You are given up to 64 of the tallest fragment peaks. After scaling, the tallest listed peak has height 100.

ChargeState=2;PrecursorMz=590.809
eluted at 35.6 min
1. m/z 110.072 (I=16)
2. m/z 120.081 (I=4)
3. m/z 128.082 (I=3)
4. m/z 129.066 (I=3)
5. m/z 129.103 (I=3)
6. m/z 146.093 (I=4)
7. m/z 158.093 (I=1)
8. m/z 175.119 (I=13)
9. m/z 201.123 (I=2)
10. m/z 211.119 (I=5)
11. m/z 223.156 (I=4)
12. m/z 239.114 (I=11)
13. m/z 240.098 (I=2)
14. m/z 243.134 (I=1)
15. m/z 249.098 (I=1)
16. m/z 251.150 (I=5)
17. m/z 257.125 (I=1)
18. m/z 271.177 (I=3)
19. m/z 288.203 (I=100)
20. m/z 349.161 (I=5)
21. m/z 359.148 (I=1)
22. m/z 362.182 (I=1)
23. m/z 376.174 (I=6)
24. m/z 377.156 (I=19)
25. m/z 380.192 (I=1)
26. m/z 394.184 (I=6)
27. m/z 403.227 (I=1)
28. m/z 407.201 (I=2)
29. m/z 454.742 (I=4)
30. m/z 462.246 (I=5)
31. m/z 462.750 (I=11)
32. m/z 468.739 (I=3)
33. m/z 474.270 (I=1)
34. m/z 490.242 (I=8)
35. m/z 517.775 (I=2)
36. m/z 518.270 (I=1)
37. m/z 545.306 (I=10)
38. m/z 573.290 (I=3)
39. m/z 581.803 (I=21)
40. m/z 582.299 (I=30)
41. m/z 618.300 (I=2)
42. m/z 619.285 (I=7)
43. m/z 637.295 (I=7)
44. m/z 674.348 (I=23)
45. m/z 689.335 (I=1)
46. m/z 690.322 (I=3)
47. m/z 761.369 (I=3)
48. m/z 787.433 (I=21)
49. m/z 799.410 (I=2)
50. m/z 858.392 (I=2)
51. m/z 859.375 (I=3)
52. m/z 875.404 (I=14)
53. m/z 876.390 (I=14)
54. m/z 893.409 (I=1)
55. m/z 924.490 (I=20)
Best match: QQHLEAADIR
Confidence: high
Close rivals: n/a
Chemical formula: C49H81N17O17
Intensity explained: 86%
Bond coverage: 8 of 9
Annotation:
  110.072 imm H
  158.093 y1-NH3
  175.119 y1
  223.156 internal-HL-CO
  239.114 b2-H2O
  240.098 b2-NH3
  243.134 internal-LE
  251.150 internal-HL
  257.125 b2
  271.177 y2-NH3
  288.203 y2
  362.182 internal-HLE-H2O
  376.174 b3-H2O
  377.156 b3-NH3
  380.192 internal-HLE
  394.184 b3
  403.227 y3
  462.750 y8++
  474.270 y4
  490.242 b4-NH3
  517.775 y9-H2O++
  518.270 y9-NH3++
  545.306 y5
  581.803 p-H2O++
  582.299 p-NH3++
  618.300 b5-H2O
  619.285 b5-NH3
  674.348 y6
  689.335 b6-H2O
  690.322 b6-NH3
  787.433 y7
  875.404 b8-H2O
  876.390 b8-NH3
  893.409 b8
  924.490 y8

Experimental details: Sample source (organism): Homo sapiens. Fragmentation technique: HCD.